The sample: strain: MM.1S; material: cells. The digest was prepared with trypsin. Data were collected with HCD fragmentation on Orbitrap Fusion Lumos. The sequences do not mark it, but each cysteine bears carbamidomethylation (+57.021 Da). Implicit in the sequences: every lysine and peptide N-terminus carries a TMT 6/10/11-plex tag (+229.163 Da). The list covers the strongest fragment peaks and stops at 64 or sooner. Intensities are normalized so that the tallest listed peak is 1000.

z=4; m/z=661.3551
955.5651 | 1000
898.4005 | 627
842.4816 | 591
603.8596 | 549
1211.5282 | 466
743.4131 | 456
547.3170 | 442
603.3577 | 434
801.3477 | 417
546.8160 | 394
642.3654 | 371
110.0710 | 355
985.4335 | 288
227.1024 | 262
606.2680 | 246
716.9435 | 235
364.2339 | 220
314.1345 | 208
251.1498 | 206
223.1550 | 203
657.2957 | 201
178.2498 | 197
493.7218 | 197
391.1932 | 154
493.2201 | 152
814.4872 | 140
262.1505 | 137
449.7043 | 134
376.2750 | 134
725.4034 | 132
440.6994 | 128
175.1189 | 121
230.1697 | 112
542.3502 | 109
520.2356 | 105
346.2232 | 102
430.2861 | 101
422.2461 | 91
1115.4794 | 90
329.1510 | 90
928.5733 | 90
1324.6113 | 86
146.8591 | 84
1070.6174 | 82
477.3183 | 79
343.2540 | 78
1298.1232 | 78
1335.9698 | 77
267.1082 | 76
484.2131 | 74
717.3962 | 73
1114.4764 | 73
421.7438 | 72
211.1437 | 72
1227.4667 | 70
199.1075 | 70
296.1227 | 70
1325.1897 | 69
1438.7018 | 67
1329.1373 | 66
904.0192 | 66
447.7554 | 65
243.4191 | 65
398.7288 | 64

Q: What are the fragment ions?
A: 110.0710 = imm. H | 175.1189 = y1 | 199.1075 = internal-PE-28 | 211.1437 = internal-LP | 223.1550 = internal-LH-28 | 227.1024 = internal-PE | 230.1697 = cleaved tag | 251.1498 = internal-LH | 262.1505 = y2 | 267.1082 = internal-HE | 296.1227 = internal-PDT-18 | 314.1345 = internal-PDT | 329.1510 = y5^2 | 343.2540 = b1 | 364.2339 = internal-LHL | 391.1932 = y3 | 430.2861 = b2 | 440.6994 = y8-18^2 | 449.7043 = y8^2 | 477.3183 = internal-LHLI | 484.2131 = y9-18^2 | 493.2201 = y9^2 | 520.2356 = y4 | 546.8160 = b8^2 | 547.3170 = b8^2 iso1 | 603.3577 = b9^2 | 603.8596 = b9^2 iso1 | 606.2680 = y11^2 | 642.3654 = b4 | 657.2957 = y5 | 725.4034 = b5-18 | 743.4131 = b5 | 801.3477 = y7 | 814.4872 = a6 | 842.4816 = b6 | 898.4005 = y8 | 955.5651 = b7 | 985.4335 = y9 | 1114.4764 = y10 | 1115.4794 = y10 iso1 | 1211.5282 = y11 | 1324.6113 = y12

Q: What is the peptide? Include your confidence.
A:
- ISPDTVLHLILPESPGSHEESR	99%

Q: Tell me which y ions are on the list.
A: y1, y2, y3, y4, y5, y7, y8, y9, y10, y11 and y12.